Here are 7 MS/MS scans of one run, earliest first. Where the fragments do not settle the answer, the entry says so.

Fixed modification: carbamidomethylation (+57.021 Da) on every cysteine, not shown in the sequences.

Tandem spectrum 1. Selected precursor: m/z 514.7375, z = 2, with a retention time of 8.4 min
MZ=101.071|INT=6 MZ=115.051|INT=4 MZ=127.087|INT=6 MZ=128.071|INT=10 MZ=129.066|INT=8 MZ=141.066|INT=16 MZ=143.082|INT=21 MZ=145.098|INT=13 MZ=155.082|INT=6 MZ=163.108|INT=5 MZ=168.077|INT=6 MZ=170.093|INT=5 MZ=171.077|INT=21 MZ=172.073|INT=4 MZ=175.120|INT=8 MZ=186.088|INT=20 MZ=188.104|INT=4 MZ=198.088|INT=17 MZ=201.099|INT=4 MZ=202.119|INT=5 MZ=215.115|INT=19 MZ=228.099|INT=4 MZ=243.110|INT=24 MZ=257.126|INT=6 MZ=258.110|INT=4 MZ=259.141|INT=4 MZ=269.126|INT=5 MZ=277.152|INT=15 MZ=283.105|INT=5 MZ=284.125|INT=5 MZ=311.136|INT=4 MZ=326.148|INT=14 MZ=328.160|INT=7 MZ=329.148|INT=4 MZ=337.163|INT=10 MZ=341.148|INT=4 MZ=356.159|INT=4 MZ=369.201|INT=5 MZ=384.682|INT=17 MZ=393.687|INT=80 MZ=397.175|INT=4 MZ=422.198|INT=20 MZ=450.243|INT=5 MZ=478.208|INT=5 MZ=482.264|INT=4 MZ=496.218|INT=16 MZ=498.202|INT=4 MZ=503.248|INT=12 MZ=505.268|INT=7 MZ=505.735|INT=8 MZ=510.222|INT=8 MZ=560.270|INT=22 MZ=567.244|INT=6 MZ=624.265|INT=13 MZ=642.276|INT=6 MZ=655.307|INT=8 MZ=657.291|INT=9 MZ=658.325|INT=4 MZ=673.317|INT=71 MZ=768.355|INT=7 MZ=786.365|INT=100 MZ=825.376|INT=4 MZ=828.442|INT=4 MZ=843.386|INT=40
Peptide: unidentified

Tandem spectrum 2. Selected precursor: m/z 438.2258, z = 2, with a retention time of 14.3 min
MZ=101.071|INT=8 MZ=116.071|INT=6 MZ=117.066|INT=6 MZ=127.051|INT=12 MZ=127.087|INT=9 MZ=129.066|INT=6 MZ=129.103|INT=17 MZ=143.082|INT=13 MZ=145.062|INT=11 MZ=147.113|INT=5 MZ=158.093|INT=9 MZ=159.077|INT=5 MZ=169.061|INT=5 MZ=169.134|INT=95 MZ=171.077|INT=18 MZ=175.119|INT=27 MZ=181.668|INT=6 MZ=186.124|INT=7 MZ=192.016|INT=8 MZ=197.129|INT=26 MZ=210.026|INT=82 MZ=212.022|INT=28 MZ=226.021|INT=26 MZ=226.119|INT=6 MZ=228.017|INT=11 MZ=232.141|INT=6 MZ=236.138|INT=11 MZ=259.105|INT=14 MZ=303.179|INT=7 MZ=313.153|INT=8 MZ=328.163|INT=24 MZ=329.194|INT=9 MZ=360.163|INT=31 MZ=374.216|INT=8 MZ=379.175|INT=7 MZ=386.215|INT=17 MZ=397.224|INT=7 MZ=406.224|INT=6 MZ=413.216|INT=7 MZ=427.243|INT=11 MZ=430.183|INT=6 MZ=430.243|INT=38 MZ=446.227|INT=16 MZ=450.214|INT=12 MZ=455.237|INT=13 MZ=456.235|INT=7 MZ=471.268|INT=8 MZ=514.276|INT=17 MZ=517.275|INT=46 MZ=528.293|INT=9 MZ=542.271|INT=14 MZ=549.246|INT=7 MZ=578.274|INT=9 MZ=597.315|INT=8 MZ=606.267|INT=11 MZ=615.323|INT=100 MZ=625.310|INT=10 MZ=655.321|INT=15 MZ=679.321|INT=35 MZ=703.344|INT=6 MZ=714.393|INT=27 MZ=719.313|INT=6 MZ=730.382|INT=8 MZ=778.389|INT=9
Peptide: PVTQAGM[+15.9949]R
How sure: almost certain
Annotated peaks: 101.07 = immonium Q; 158.09 = y1-NH3; 169.13 = a2; 175.12 = y1; 197.13 = b2; 379.18 = y3; 386.22 = y4-CH4SO; 406.22 = precursor-CH4SO 2+; 450.21 = y4; 514.28 = y5-CH4SO; 578.27 = y5; 615.32 = y6-CH4SO; 679.32 = y6; 714.39 = y7-CH4SO; 778.39 = y7

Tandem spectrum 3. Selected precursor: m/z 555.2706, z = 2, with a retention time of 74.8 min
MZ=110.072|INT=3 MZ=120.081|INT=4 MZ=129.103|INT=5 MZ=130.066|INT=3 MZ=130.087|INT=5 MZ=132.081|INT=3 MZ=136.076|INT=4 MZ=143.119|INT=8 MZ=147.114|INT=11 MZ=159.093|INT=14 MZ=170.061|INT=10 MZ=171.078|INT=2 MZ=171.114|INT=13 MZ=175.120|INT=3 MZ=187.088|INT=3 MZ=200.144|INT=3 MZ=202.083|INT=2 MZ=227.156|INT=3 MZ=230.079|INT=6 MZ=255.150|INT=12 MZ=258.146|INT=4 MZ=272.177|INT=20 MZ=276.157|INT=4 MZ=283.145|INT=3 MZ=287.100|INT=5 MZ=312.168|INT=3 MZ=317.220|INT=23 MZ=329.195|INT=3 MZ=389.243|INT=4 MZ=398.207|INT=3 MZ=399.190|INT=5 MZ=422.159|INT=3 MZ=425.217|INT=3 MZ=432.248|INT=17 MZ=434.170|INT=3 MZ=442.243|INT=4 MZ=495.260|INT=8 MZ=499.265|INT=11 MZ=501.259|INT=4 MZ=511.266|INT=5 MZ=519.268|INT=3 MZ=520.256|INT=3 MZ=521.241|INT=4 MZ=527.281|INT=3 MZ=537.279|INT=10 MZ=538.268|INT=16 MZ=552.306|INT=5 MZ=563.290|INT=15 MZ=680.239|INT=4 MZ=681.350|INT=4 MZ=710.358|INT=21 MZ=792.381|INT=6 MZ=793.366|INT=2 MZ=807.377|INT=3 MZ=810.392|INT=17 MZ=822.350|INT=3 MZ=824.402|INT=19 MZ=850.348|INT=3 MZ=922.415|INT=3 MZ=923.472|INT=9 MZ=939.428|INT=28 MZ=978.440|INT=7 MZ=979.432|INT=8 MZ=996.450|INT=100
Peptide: IGN[+0.9840]NFMDGLK
How sure: highly likely
Annotated peaks: 120.08 = immonium F; 129.10 = y1-H2O; 130.09 = y1-NH3; 143.12 = a2; 147.11 = y1; 171.11 = b2; 202.08 = int N[+0.9840]N-CO; 230.08 = int N[+0.9840]N; 258.15 = a3; 287.10 = int GN[+0.9840]N; 317.22 = y3; 432.25 = y4; 434.17 = int GN[+0.9840]NF; 563.29 = y5; 710.36 = y6; 807.38 = y7-NH3; 822.35 = a8; 824.40 = y7; 850.35 = b8; 939.43 = y8; 978.44 = y9-H2O; 979.43 = y9-NH3; 996.45 = y9

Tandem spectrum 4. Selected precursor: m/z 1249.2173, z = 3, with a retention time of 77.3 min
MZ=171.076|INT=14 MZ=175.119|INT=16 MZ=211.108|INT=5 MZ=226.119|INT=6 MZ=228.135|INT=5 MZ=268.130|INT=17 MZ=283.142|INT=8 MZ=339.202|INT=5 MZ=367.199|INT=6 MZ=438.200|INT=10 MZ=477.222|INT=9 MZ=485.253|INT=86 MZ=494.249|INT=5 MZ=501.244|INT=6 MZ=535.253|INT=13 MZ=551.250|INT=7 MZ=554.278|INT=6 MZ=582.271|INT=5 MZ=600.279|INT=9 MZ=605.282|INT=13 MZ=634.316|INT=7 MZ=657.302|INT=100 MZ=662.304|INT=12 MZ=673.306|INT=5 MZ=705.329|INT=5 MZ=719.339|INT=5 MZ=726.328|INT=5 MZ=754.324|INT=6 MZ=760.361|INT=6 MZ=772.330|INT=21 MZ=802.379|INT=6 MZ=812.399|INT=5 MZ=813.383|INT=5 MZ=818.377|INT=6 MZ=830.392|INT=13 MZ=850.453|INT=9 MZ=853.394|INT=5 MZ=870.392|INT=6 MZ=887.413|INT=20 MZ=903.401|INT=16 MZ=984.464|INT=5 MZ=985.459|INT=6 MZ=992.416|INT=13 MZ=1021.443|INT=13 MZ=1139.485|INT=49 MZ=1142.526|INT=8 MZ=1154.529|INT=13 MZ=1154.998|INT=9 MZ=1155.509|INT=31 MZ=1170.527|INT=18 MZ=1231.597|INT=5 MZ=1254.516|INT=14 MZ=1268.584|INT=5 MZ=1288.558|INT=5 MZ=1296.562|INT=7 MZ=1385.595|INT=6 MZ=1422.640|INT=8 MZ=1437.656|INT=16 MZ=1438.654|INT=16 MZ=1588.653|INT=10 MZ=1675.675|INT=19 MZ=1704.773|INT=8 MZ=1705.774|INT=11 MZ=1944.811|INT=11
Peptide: GPQGHQGPAGPP[+15.9949]GP[+15.9949]P[+15.9949]GPP[+15.9949]GPP[+15.9949]GVSGGGYDFGYDGDFYR
How sure: about even
Close rivals: GPQGHQGPAGP[+15.9949]P[+15.9949]GPP[+15.9949]GPP[+15.9949]GPP[+15.9949]GVSGGGYDFGYDGDFYR, less likely
Annotated peaks under the best match: 171.08 = int P[+15.9949]G; 175.12 = y1; 211.11 = int PP[+15.9949]; 226.12 = int PQ; 268.13 = int GPP[+15.9949]; 283.14 = b3; 367.20 = int PP[+15.9949]GV; 438.20 = int P[+15.9949]GPP[+15.9949]G; 477.22 = b5; 485.25 = y3; 535.25 = int P[+15.9949]GPP[+15.9949]GP; 551.25 = int PP[+15.9949]GP[+15.9949]P[+15.9949]G; 582.27 = y4-H2O; 600.28 = y4; 605.28 = b6; 657.30 = y5; 662.30 = b7; 719.34 = b16 2+; 754.32 = y6-H2O; 772.33 = y6; 830.39 = b9; 870.39 = b10-NH3; 887.41 = b10; 984.46 = b11; 985.46 = b11 iso1; 992.42 = y8; 1021.44 = y19 2+; 1139.49 = y9; 1154.53 = b13; 1155.00 = y22 2+; 1254.52 = y10; 1296.56 = y25 2+; 1437.66 = b16; 1438.65 = b16 iso1; 1588.65 = y14; 1675.68 = y15; 1704.77 = b19; 1705.77 = b19 iso1; 1944.81 = y18

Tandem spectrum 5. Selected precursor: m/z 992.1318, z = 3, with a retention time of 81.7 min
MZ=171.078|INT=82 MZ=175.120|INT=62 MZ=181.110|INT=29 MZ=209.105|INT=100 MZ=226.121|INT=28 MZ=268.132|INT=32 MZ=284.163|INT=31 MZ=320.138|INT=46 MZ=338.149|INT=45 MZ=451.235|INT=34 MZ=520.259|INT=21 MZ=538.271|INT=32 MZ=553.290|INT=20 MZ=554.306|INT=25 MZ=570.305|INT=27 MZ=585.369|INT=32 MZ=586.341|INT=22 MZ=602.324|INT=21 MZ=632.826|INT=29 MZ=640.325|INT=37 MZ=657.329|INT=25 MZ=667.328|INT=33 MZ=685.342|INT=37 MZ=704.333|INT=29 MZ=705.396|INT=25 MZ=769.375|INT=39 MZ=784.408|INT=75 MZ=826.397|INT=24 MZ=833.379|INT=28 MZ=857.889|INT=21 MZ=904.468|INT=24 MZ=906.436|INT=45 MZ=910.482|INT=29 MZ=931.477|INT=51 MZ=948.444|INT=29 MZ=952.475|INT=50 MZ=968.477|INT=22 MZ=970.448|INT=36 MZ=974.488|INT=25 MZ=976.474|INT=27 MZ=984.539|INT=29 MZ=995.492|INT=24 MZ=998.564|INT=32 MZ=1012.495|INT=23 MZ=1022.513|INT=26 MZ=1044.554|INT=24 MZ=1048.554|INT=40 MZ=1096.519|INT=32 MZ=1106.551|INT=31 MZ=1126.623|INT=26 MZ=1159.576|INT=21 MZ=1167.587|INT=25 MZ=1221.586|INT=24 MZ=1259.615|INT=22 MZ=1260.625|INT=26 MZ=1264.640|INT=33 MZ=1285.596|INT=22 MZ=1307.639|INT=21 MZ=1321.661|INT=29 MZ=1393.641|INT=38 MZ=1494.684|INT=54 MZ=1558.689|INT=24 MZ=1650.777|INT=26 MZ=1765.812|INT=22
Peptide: HAELSFVFLTDGVTGN[+0.9840]DSLHESAHSM[+15.9949]R
How sure: highly likely
Annotated peaks: 175.12 = y1; 181.11 = a2; 209.11 = b2; 226.12 = b4 2+; 320.14 = b3-H2O; 338.15 = b3; 451.24 = b4; 520.26 = b5-H2O; 538.27 = b5; 553.29 = y5-CH4SO; 640.33 = y6-CH4SO; 667.33 = b6-H2O; 685.34 = b6; 704.33 = y6; 784.41 = b7; 833.38 = y7; 857.89 = y16 2+; 931.48 = b8; 1044.55 = b9; 1106.55 = y10-CH4SO; 1260.63 = b11; 1285.60 = y11; 1558.69 = y14

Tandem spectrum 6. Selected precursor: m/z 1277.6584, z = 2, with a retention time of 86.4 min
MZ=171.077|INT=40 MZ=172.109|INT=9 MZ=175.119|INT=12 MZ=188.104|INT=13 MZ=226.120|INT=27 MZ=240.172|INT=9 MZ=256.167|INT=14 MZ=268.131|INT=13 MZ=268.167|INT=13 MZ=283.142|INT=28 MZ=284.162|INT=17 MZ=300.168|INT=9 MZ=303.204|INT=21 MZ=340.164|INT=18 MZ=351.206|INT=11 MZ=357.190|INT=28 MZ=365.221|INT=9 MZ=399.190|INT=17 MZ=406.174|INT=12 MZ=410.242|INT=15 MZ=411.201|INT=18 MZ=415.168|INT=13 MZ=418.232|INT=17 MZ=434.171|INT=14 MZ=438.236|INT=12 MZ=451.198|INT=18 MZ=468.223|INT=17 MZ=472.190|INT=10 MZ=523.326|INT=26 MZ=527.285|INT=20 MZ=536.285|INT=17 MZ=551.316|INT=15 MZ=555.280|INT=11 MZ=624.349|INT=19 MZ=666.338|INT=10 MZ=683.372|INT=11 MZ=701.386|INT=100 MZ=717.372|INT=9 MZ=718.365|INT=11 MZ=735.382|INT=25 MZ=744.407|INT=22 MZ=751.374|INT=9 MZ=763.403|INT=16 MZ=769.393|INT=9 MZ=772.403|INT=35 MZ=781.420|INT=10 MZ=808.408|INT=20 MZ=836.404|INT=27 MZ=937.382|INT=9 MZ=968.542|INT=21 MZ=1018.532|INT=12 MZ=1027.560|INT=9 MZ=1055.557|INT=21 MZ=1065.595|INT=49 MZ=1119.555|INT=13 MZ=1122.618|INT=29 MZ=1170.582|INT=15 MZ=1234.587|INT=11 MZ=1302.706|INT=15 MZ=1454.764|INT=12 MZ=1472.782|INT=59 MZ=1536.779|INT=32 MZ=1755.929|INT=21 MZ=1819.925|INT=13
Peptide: GPQGQPGLP[+15.9949]GLP[+15.9949]GPM[+15.9949]GPPGLP[+15.9949]GIDGVK
How sure: less likely
Close rivals: GPQGQPGLP[+15.9949]GLP[+15.9949]GP[+15.9949]MGPPGLP[+15.9949]GIDGVK, less likely
Annotated peaks under the best match: 268.13 = int P[+15.9949]GP; 268.17 = int PGL; 283.14 = b3; 284.16 = int GLP[+15.9949]; 303.20 = y3; 340.16 = b4; 365.22 = int PPGL; 399.19 = int P[+15.9949]GID; 411.20 = int PQGQ; 415.17 = int P[+15.9949]GPM[+15.9949]; 418.23 = y4; 438.24 = int PGLP[+15.9949]G; 451.20 = b5-NH3; 468.22 = b5; 472.19 = int P[+15.9949]GPM[+15.9949]G; 555.28 = int P[+15.9949]GIDGV; 683.37 = y7-H2O; 701.39 = y7; 717.37 = b8-H2O; 735.38 = b8; 968.54 = y10; 1018.53 = b11; 1065.60 = y11; 1122.62 = y12; 1302.71 = y14-CH4SO; 1472.78 = y16-CH4SO; 1536.78 = y16; 1755.93 = y19-CH4SO; 1819.93 = y19

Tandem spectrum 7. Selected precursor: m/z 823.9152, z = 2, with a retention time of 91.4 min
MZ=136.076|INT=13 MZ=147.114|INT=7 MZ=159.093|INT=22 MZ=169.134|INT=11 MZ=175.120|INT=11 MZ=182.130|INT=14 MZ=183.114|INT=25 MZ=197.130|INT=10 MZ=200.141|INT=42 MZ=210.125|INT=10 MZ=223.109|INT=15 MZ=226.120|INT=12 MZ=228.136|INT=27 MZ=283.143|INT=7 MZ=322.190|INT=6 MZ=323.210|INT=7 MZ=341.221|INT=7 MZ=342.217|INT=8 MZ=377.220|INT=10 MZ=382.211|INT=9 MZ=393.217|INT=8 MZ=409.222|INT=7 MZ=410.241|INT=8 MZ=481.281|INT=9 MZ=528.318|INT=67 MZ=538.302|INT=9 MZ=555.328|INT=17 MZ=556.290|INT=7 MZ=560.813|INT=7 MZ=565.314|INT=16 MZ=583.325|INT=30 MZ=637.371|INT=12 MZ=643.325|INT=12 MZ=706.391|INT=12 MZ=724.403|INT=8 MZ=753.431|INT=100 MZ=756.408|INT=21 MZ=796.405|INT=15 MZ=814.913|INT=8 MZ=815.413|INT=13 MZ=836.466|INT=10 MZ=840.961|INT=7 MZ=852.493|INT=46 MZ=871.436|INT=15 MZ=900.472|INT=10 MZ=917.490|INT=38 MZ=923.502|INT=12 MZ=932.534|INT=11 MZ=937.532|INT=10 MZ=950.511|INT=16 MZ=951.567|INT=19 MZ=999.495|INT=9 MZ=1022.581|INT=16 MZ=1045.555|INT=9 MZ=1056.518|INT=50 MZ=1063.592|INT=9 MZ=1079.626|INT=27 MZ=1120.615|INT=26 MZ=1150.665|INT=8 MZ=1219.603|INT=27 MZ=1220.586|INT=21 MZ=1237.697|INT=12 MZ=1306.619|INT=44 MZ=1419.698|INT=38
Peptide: QVLSYGQN[+0.9840]LSFSFR
How sure: almost certain
Annotated peaks: 136.08 = immonium Y; 175.12 = y1; 200.14 = a2; 210.13 = b2-H2O; 228.14 = b2; 322.19 = y2; 323.21 = b3-H2O; 341.22 = b3; 409.22 = y3; 410.24 = b4-H2O; 556.29 = y4; 643.33 = y5; 756.41 = y6; 814.91 = precursor-H2O 2+; 815.41 = precursor-H2O 2+ iso1; 871.44 = y7; 999.50 = y8; 1056.52 = y9; 1306.62 = y11; 1419.70 = y12

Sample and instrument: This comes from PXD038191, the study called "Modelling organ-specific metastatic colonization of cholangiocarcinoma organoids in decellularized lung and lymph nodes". This sample is of Homo sapiens origin. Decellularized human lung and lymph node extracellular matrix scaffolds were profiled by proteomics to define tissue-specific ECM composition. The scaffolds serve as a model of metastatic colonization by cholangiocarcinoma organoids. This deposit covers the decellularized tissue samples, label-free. Experimental condition: material: decellularized lung tissue. Proteins were digested with trypsin. Spectra from Orbitrap Fusion Lumos, fragmentation method HCD.